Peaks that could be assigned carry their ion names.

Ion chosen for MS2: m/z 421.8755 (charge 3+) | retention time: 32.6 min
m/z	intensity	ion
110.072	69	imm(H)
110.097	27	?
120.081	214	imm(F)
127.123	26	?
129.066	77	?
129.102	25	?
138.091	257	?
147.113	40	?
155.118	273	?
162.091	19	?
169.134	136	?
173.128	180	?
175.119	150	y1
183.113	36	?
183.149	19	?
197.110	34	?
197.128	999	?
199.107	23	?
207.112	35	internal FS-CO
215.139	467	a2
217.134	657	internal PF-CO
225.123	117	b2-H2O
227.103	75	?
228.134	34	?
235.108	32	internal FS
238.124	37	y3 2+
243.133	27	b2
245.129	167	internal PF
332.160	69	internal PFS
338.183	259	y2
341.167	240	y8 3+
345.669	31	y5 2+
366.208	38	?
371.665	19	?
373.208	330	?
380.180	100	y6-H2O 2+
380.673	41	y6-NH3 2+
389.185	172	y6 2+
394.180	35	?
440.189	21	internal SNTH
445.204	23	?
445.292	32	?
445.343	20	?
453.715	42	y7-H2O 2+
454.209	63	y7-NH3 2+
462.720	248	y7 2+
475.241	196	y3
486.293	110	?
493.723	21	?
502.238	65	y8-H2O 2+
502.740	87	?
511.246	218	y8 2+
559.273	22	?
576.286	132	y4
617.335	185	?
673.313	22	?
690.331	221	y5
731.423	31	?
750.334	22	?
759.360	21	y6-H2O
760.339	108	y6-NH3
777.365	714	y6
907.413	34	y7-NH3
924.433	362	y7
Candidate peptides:
1) (ac)-SIPFSNTHYR, confident, 99%
Formula: C57H82N16O17; Theoretical neutral mass: 1262.6044 Da; Backbone bonds with an ion: 8 of 9; Protein match: Sperm surface protein Sp17 (SPA17, Q15506); Taxon: Homo sapiens; Measured neutral mass: 1262.605 Da; Stretches of unproven order: S1-I2

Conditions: The sample was taken from Homo sapiens. Protease used: trypsin. Ions fragmented via HCD.